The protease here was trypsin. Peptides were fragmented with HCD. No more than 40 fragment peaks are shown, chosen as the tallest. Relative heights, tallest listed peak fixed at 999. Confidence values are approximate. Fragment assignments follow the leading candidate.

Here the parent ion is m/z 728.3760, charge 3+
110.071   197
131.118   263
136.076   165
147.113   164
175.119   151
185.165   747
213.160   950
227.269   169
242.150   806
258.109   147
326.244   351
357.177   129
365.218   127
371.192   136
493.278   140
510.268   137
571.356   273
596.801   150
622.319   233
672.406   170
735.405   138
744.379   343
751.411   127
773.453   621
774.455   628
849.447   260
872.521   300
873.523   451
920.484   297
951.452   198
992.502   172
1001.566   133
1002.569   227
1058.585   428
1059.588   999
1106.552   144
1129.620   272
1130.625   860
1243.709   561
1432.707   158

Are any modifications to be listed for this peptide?
None to report.

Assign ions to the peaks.
y1: 147.113
y3: 365.218
y4: 493.278
y5: 622.319
y6: 735.405
y7: 849.447
y8: 920.484
y10: 1106.552
y14: 1432.707
b2: 242.150
b7: 751.411
b12 2+: 596.801
internal ADA: 258.109
internal NIE: 357.177
internal IEQ: 371.192
immonium H: 110.071

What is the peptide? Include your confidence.
IQITAHSPASADAANIEQAFK
Chance of being right: 99%
Alternative assignments: none

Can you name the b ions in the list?
b2, b7 and b12.

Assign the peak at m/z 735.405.
m/z 735.405 represents y6, namely the last 6 residues (IEQAFK), charge 1+.

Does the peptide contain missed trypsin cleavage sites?
No, none.